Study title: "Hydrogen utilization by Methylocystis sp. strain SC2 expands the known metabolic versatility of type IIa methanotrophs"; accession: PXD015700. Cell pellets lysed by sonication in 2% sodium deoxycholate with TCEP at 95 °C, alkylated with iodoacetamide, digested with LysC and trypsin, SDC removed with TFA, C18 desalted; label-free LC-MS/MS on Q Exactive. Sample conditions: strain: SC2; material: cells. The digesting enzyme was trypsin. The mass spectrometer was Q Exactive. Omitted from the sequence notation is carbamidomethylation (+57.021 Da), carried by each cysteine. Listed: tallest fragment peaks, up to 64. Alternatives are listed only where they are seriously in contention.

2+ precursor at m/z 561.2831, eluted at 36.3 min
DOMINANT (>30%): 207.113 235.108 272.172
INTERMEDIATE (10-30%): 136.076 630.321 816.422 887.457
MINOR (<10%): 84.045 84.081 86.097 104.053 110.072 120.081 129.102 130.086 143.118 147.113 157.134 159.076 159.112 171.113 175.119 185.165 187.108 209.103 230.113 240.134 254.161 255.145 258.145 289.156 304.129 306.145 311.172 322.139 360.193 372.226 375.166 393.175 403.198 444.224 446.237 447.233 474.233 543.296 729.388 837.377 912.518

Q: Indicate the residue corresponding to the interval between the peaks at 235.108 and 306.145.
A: The gap is 71.037, which matches alanine (A), residue mass 71.037.

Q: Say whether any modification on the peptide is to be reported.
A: No, none to report.

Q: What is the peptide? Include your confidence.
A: AYASVSVGDPR, 99%

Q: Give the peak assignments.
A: 136.076 Imm-Y, 159.076 internal AS, 159.112 internal SV-CO, 175.119 y1, 187.108 internal SV, 207.113 a2, 235.108 b2, 240.134 internal ASV-H2O, 254.161 y2-H2O, 255.145 y2-NH3, 258.145 internal ASV, 272.172 y2, 304.129 internal YAS-H2O, 306.145 b3, 322.139 internal YAS, 375.166 b4-H2O, 393.175 b4, 444.224 y4, 474.233 b5-H2O, 630.321 y6, 729.388 y7, 816.422 y8, 887.457 y9

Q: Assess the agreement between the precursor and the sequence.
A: The calculated m/z is 561.2829, so the error is +0.3 ppm.

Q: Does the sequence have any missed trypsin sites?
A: No missed cleavages.